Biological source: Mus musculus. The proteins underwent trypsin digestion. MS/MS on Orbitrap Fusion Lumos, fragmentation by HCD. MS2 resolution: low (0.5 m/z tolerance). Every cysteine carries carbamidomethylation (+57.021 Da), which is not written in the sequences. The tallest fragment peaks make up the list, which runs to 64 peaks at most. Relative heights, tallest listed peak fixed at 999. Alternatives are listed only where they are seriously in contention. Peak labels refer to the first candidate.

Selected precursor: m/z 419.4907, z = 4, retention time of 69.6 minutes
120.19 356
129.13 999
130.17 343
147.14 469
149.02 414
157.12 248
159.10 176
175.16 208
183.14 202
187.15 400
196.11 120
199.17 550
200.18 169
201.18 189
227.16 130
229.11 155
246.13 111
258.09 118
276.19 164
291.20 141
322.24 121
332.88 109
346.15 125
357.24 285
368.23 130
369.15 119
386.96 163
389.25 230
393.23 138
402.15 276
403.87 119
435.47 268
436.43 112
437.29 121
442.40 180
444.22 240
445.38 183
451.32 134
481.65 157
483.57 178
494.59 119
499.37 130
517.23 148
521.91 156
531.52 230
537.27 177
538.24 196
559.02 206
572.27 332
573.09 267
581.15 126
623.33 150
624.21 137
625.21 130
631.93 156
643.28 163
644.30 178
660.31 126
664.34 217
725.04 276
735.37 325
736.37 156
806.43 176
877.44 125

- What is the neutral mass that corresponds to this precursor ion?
  Neutral mass = 4 × (m/z − 1.00728) = 1673.934 Da.

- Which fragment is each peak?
  147.14,y1
276.19,y2
389.25,y3
517.23,y4
664.34,y5
332.88,y5++
735.37,y6
806.43,y7
403.87,y7++
877.44,y8
631.93,y11++
725.04,y13++
227.16,b2
435.47,b8++
129.13,y1-H2O
258.09,y2-H2O
199.17,a2
120.19,immonium F
736.37,y6 isotope

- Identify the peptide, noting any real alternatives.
  * LLDAKEQAAAFKLEK [0.99]

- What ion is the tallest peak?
  m/z 129.13 is identified as y1-H2O, representing the last residue (K), charge 1+ after loss of water.